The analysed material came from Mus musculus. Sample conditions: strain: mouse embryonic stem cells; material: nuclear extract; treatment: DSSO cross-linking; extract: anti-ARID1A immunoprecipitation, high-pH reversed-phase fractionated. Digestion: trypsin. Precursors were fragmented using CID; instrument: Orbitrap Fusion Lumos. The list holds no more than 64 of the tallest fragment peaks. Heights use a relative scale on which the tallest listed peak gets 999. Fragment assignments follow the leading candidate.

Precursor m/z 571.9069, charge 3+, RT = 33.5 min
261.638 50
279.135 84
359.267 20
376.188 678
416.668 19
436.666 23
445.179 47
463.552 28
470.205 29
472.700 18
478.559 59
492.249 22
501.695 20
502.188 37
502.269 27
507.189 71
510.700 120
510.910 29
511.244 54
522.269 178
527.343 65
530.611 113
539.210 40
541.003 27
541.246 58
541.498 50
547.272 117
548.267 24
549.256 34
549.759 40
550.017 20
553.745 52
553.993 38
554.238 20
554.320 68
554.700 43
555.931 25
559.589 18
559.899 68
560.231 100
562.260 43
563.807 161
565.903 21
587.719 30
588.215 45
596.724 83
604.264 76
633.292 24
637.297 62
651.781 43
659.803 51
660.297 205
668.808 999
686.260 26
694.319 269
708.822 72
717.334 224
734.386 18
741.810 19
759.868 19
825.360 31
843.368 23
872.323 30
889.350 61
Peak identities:
522.269	y4
261.638	y4(2+)
637.297	y5
694.319	y6
825.360	y7
470.205	y9(2+)
604.264	y12(2+)
507.189	b5
889.350	b10
872.323	b10-NH3
565.903	parent-H2O(3+)
Proposed peptide: M[+15.9949]SSGQGPNGGMGDPYSR
Conf.: 0.90
PTMs: oxidation on M1
Calculated monoisotopic mass: 1712.6883 Da
Matched intensity: 17%
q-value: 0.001
Organism: Mus musculus
Observed mass: 1712.699 Da